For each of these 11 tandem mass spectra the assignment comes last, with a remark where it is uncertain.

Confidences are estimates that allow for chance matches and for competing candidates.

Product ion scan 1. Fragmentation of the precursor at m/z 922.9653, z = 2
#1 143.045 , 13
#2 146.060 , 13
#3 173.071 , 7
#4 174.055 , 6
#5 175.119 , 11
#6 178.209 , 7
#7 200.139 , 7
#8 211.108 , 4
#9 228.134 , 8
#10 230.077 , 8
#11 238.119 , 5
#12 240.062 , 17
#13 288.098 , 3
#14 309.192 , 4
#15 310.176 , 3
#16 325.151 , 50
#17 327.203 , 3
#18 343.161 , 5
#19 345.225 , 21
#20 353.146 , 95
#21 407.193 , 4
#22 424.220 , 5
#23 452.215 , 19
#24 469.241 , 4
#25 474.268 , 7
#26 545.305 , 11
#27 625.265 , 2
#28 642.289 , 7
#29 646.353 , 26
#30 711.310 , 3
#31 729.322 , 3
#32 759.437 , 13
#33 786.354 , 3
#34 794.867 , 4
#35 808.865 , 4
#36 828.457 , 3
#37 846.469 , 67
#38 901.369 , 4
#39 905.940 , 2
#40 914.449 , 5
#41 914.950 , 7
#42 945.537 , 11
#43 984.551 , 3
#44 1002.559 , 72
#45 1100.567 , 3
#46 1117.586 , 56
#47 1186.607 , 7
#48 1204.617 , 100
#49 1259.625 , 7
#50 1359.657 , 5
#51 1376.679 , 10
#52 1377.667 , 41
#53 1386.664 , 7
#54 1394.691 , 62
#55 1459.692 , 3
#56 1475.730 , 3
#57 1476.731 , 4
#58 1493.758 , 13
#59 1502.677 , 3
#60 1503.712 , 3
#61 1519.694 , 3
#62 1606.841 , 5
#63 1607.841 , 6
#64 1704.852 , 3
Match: no confident match

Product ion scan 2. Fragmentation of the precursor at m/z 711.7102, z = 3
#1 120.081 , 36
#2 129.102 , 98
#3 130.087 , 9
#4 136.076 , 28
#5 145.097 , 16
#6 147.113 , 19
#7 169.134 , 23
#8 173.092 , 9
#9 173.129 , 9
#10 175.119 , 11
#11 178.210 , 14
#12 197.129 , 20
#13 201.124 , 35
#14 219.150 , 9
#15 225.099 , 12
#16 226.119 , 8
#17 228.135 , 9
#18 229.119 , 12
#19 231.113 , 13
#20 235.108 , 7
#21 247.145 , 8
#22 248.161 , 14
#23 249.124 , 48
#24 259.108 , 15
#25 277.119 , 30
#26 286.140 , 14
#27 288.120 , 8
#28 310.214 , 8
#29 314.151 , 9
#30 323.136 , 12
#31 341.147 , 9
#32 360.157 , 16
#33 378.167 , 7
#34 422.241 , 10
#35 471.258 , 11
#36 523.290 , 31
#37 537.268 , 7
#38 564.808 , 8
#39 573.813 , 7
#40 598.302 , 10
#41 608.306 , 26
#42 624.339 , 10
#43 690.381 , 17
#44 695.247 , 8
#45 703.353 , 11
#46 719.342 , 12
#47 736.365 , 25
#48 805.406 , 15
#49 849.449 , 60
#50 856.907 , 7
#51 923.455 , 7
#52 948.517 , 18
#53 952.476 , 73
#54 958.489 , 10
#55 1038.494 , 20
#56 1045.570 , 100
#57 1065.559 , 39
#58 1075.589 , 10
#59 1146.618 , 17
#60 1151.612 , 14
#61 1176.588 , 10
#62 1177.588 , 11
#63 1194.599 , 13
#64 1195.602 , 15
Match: unidentified

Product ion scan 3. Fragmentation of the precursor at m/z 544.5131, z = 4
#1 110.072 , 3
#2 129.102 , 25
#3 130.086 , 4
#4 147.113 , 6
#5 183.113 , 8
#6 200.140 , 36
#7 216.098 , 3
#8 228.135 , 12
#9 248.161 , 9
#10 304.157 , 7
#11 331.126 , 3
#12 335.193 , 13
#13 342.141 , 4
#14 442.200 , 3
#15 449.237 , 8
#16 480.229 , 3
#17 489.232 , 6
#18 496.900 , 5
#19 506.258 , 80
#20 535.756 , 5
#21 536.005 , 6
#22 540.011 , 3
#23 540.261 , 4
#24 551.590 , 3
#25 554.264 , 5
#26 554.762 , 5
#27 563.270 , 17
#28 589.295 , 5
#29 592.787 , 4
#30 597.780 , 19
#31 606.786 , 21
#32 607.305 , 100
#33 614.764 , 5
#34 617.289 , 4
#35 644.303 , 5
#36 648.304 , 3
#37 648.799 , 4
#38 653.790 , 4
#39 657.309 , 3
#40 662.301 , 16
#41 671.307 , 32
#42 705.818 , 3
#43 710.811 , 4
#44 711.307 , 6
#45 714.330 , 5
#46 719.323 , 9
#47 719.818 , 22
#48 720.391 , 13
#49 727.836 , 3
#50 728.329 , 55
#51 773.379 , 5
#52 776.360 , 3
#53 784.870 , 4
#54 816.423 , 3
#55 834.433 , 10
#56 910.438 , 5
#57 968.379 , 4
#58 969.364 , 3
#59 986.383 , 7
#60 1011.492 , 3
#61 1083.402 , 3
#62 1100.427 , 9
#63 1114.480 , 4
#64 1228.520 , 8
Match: NLKNTSN[+0.9840]HTNSENLTGNSTK (prob. 45%); or NLKN[+0.9840]TSNHTNSENLTGNSTK (prob. 40%); or N[+0.9840]LKNTSNHTNSENLTGNSTK (prob. 10%)
Too few site-determining ions to place the modification firmly.
What each peak is under the best match: 110.072 (imm H); 129.102 (y1-18); 130.086 (y1-17); 147.113 (y1); 200.140 (a2); 216.098 (internal-NT); 228.135 (b2); 248.161 (y2); 304.157 (y6(2+)); 331.126 (internal-NSE); 335.193 (y3); 449.237 (y4); 489.232 (y5-17); 506.258 (y5); 540.011 (prec-18(4+)); 540.261 (prec-17(4+)); 554.264 (b10-18(2+)); 554.762 (b10-18(2+) 13C); 563.270 (b10(2+)); 589.295 (y6-18); 597.780 (b11-18(2+)); 606.786 (b11(2+)); 607.305 (y6); 662.301 (b12-18(2+)); 671.307 (b12(2+)); 719.323 (b13-18(2+)); 719.818 (b13-17(2+)); 720.391 (y7); 728.329 (b13(2+)); 773.379 (b7); 776.360 (b14-17(2+)); 784.870 (b14(2+)); 816.423 (y8-18); 834.433 (y8); 910.438 (b8); 1011.492 (b9)

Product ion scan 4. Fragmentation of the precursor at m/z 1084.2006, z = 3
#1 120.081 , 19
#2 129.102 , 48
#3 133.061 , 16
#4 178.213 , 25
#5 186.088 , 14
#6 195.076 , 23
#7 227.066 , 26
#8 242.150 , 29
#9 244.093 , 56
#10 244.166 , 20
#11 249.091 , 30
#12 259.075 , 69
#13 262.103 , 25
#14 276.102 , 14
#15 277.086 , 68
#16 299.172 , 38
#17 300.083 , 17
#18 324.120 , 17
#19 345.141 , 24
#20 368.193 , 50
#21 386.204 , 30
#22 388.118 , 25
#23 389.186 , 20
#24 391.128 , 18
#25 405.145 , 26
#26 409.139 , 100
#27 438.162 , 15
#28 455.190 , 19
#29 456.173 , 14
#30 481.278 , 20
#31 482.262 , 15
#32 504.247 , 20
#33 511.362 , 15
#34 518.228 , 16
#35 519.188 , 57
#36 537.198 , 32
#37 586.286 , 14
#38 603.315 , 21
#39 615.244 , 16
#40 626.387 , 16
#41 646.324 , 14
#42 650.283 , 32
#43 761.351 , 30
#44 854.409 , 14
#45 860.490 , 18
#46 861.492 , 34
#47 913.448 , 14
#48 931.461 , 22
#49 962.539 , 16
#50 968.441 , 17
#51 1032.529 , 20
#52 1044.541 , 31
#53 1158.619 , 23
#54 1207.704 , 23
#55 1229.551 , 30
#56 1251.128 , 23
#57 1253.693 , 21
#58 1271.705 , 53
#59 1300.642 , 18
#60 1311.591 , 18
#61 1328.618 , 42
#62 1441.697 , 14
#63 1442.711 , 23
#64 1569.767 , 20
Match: no peptide assigned

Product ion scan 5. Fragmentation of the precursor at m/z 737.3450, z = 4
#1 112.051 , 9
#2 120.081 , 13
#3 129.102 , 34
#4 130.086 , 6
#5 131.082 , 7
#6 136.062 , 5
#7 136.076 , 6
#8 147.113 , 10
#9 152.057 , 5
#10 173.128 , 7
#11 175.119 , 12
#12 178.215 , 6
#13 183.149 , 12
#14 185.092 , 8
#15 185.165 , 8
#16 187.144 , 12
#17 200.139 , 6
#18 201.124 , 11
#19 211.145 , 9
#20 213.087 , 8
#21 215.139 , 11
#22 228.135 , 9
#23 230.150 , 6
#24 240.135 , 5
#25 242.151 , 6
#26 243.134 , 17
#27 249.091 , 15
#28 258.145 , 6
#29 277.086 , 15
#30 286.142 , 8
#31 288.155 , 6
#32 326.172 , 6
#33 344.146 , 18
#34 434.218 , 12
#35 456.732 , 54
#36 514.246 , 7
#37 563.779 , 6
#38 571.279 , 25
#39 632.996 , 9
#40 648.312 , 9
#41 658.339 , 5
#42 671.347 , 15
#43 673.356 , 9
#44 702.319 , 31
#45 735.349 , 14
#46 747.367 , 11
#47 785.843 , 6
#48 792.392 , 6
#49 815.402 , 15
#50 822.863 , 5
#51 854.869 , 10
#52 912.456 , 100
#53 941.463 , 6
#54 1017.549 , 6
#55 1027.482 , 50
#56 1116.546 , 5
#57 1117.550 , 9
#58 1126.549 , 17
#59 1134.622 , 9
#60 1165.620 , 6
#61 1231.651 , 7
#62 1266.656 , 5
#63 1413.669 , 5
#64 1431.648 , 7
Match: M[+15.9949]EGEETELDKSVIDDLVDPLMHC[+57.0215]VR (prob. 99%)
Matched intensity: 59%
What each peak is: 175.119 (y1); 183.149 (internal-PL-28); 211.145 (internal-PL); 213.087 (b2-64); 215.139 (internal-EL-28); 243.134 (internal-EL); 249.091 (a2); 277.086 (b2); 286.142 (y4(2+)); 326.172 (internal-DPL); 344.146 (internal-IDD); 434.218 (y3); 456.732 (y7(2+)); 514.246 (y8(2+)); 563.779 (y9(2+)); 571.279 (y4); 632.996 (y16(3+)); 702.319 (y5); 735.349 (y12(2+)); 815.402 (y6); 912.456 (y7); 1027.482 (y8); 1126.549 (y9); 1413.669 (b13-64)

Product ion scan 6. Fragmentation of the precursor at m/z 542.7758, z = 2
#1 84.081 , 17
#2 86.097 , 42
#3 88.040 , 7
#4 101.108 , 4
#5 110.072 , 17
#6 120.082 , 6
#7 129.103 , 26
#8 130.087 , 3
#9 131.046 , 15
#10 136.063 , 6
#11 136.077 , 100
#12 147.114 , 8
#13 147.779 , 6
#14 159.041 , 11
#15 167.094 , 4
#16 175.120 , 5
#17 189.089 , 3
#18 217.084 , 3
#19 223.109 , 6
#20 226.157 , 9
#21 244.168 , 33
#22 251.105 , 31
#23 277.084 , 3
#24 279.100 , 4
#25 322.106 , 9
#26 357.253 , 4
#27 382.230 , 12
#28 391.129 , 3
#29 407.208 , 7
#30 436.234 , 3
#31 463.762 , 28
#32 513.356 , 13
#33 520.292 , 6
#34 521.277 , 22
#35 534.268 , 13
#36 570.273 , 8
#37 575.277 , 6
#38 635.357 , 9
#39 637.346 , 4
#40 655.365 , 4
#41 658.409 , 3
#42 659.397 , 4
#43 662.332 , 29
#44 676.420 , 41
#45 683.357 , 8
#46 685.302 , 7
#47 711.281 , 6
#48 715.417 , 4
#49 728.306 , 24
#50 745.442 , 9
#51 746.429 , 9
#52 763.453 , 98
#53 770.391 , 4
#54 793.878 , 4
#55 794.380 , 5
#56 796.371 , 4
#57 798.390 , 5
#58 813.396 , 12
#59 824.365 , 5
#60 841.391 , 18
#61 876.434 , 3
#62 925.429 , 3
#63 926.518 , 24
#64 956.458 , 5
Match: [+42.0106]-DYSYRLPK isolated at M+1 (prob. 90%)
Matched intensity: 64%
What each peak is: 84.081 (imm K-17); 86.097 (imm L/I); 88.040 (imm D); 101.108 (imm K); 129.103 (y1-18); 130.087 (y1-17); 136.077 (imm Y); 147.114 (y1); 223.109 (internal-YS-28); 226.157 (y2-18); 244.168 (y2); 251.105 (internal-YS); 357.253 (y3); 382.230 (y6(2+)); 407.208 (internal-SYR); 463.762 (y7(2+)); 513.356 (y4); 520.292 (internal-SYRL); 570.273 (internal-YSYR); 659.397 (y5-17); 676.420 (y5); 745.442 (y6-18); 746.429 (y6-17); 763.453 (y6); 926.518 (y7)

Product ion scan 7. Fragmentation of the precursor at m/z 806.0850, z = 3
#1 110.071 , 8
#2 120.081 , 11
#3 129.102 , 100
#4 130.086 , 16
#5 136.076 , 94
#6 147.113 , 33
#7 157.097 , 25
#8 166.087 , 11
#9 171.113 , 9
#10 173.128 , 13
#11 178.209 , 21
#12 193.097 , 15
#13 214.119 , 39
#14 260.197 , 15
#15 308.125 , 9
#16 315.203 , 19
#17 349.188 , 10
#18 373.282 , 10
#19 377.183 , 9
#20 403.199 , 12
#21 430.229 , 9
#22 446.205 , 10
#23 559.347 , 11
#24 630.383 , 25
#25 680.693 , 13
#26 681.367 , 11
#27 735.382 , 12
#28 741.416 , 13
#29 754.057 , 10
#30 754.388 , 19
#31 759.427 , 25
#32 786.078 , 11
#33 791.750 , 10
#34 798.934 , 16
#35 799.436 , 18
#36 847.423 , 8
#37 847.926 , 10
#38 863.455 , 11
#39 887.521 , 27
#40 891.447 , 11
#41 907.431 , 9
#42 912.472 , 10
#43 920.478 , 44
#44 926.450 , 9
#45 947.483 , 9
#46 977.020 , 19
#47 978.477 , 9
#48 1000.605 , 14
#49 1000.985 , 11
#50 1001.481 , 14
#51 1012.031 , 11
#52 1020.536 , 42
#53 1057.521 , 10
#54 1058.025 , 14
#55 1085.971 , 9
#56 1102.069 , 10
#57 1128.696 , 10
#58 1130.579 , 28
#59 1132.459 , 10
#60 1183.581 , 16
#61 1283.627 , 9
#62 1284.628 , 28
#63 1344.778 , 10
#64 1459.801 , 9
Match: [+42.0106]-LGYSINEHDTDKIKEAGELLK isolated at M+1 (prob. 99%)
Matched intensity: 60%
What each peak is: 110.071 (imm H); 129.102 (y1-18); 130.086 (y1-17); 136.076 (imm Y); 147.113 (y1); 260.197 (y2); 308.125 (internal-GYS); 373.282 (y3); 559.347 (y5); 630.383 (y6); 680.693 (y18(3+)); 741.416 (y7-18); 754.057 (y20(3+)); 754.388 (y20(3+) 13C); 759.427 (y7); 798.934 (y14(2+)); 799.436 (y14(2+) 13C); 863.455 (y15(2+)); 887.521 (y8); 920.478 (y16(2+)); 977.020 (y17(2+)); 1000.605 (y9); 1012.031 (y18-17(2+)); 1020.536 (y18(2+)); 1102.069 (y19(2+)); 1128.696 (y10); 1130.579 (y20(2+)); 1344.778 (y12); 1459.801 (y13)

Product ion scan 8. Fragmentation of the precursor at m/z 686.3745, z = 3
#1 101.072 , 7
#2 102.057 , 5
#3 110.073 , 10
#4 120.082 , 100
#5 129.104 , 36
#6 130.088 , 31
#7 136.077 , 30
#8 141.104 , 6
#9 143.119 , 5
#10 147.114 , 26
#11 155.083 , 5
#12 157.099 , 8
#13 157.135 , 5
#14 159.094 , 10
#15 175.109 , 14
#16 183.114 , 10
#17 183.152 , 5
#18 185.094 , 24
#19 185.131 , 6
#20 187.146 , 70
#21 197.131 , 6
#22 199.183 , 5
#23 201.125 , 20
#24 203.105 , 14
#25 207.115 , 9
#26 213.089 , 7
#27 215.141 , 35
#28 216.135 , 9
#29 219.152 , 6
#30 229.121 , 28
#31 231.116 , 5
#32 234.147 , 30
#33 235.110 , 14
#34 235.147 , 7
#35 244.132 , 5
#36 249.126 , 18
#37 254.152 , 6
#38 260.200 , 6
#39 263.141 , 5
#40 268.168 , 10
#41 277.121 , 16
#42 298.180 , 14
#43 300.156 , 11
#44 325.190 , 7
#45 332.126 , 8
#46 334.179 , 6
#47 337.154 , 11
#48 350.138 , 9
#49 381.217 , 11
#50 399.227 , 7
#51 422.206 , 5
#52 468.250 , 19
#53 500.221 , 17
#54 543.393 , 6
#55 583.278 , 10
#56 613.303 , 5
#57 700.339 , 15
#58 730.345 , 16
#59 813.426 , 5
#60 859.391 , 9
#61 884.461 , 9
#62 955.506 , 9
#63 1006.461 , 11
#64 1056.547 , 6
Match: not identified

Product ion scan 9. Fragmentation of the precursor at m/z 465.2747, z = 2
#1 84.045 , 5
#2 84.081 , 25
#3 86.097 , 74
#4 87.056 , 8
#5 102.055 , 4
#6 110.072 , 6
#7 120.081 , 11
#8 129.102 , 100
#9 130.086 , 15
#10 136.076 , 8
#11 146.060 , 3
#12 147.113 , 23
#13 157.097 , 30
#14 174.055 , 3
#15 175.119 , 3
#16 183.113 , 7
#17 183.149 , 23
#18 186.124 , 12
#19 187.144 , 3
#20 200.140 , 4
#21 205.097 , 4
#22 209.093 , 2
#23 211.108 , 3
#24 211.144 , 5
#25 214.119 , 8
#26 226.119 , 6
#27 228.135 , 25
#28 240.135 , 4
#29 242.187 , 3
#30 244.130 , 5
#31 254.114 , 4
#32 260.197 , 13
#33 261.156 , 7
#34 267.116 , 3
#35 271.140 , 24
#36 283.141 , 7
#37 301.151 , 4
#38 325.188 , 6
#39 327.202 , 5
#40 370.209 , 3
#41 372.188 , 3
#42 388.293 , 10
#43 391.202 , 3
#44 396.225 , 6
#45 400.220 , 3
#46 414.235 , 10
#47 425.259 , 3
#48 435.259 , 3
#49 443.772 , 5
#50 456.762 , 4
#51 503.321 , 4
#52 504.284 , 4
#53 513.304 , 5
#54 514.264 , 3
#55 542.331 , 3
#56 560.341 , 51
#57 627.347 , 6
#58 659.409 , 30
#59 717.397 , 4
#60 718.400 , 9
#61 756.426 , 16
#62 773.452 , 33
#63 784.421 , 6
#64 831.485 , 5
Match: [+42.0106]-LNVGDKLK isolated at M+1 (prob. 90%)
Matched intensity: 61%
What each peak is: 84.081 (imm K-17); 86.097 (imm L/I); 87.056 (imm N); 129.102 (y1-18); 130.086 (y1-17); 147.113 (y1); 242.187 (y2-18); 260.197 (y2); 271.140 (internal-NVG); 301.151 (internal-GDK); 388.293 (y3); 400.220 (internal-VGDK); 414.235 (internal-GDKL); 503.321 (y4); 542.331 (y5-18); 560.341 (y5); 659.409 (y6); 756.426 (y7-17); 773.452 (y7)

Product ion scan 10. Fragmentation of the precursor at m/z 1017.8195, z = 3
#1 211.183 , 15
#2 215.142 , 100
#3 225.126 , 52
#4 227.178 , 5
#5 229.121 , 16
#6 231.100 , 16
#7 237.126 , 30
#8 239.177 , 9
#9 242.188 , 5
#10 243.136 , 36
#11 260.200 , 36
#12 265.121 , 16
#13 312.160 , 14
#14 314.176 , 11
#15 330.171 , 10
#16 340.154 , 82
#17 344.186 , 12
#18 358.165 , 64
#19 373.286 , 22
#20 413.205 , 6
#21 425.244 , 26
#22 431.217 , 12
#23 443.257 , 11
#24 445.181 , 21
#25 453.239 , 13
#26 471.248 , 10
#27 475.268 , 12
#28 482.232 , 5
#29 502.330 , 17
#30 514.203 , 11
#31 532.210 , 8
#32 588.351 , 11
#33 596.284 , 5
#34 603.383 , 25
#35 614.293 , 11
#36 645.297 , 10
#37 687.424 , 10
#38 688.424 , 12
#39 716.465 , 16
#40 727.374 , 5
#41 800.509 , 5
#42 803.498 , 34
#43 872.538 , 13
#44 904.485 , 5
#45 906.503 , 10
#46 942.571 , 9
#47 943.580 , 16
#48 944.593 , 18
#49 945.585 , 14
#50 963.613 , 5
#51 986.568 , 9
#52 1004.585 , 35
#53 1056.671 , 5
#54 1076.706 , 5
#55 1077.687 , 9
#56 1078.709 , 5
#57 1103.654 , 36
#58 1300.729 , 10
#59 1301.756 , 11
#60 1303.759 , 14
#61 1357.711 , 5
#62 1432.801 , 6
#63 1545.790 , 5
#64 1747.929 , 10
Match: unidentified

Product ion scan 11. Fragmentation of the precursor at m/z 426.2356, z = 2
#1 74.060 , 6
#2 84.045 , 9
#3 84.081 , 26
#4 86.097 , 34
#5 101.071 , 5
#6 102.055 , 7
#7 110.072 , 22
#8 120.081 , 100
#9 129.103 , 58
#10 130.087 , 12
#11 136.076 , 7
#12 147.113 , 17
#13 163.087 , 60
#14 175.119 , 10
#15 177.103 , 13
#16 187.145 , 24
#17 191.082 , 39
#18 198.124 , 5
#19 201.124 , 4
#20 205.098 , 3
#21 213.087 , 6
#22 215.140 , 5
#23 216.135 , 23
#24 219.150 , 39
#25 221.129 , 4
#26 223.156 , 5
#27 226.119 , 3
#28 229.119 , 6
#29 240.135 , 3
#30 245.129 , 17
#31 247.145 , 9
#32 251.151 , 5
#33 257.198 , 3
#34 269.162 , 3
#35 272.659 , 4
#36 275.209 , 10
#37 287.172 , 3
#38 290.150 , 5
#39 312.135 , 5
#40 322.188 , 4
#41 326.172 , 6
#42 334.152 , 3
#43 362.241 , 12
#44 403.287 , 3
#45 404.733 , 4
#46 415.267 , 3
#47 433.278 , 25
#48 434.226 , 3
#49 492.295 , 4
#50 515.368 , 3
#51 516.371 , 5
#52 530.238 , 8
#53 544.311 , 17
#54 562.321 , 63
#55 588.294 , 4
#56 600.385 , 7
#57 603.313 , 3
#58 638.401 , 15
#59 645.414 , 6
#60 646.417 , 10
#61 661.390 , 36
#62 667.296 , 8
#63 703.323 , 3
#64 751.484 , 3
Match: [+42.0106]-FVEASKK isolated at M+1 (prob. 90%)
Matched intensity: 46%
What each peak is: 84.045 (imm E-18); 84.081 (imm K-17); 102.055 (imm E); 120.081 (imm F); 129.103 (y1-18); 130.087 (y1-17); 147.113 (y1); 257.198 (y2-18); 269.162 (internal-ASK-18); 272.659 (y5-18(2+)); 275.209 (y2); 287.172 (internal-ASK); 362.241 (y3); 415.267 (y4-18); 433.278 (y4); 544.311 (y5-18); 562.321 (y5); 661.390 (y6)

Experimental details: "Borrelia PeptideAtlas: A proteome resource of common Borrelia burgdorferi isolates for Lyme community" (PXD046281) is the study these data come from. The sample analysed here came from Borreliella burgdorferi. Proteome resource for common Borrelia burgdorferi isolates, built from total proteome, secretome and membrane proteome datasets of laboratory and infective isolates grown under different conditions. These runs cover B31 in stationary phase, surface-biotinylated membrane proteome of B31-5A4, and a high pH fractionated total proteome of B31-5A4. Cultured spirochetes; membrane proteins enriched by surface biotinylation, total proteome fractionated by high pH reversed-phase chromatography; tryptic digests analysed by LC-MS/MS (Q Exactive and other instruments).